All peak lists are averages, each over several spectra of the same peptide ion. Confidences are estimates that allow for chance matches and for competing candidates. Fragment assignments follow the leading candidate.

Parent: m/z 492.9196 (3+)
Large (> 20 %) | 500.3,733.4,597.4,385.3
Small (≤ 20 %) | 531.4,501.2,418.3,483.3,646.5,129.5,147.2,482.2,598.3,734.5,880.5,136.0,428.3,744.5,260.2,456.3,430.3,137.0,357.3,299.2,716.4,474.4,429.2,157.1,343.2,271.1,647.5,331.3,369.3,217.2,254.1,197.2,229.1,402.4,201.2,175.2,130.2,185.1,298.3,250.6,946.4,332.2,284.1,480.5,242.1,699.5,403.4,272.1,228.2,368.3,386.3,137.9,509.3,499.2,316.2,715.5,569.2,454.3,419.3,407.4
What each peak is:
y1 +K	147.2
y2 +I	260.2
y3 +A	331.3
y4 +S	418.3
y5 +L	531.4
y6 +D	646.5
y7 +S	733.4
y8 +F	880.5
b2 +RN	271.1
b2^2	136.0
b3 +N	385.3
b4 +D	500.3
b5 +P	597.4
b5^2	299.2
b6 +F	744.5
b8 +SD	946.4
y1-17	130.2
b2-17	254.1
b4-18	482.2
b4-17	483.3
a3	357.3
b3+i	386.3
y4+i	419.3
b4+i	501.2
b5+i	598.3
y6+i	647.5
y7+i	734.5
Rank 1: RNNDPFSDLSAIK [99%]
Mods: none
Bonds covered: 11 of 12
Order not fixed by the main ion series: R1-N2

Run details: The sample was obtained from Zea mays. These are HCD spectra. Expect fragment mass errors of up to 0.5 m/z.